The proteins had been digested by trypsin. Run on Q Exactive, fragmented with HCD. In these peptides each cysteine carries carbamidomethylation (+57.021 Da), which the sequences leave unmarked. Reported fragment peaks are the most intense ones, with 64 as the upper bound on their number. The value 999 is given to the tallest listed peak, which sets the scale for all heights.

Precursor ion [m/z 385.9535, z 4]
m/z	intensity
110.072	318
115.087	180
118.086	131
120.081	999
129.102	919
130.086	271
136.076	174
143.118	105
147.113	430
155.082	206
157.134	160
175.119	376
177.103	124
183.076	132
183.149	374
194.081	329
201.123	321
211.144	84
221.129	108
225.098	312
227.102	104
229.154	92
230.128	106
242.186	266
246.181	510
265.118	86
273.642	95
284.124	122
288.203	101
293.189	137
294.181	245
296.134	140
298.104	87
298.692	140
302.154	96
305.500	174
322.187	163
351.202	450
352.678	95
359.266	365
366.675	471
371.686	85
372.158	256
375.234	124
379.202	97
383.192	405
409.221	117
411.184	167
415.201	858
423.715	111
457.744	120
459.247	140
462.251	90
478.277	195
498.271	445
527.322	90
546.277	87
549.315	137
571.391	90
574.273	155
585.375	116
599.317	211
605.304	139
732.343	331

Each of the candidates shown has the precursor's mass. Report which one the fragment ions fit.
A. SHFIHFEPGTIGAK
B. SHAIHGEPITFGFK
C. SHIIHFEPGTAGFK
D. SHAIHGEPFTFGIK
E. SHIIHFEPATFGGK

The answer is B.

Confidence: 99%
Peak identities:
m/z 110.072: immonium H
m/z 120.081: immonium F
m/z 129.102: y1-H2O
m/z 130.086: y1-NH3
m/z 147.113: y1
m/z 183.149: int PI-CO
m/z 211.144: int PI
m/z 225.098: b2
m/z 227.102: int EP
m/z 273.642: b5²⁺
m/z 284.124: int GEP
m/z 294.181: y2
m/z 296.134: b3
m/z 302.154: b6²⁺
m/z 322.187: int HAI
m/z 351.202: y3
m/z 366.675: b7²⁺
m/z 409.221: b4
m/z 415.201: b8²⁺
m/z 459.247: int HAIH
m/z 498.271: y4
m/z 546.277: b5
m/z 599.317: y5
m/z 732.343: b7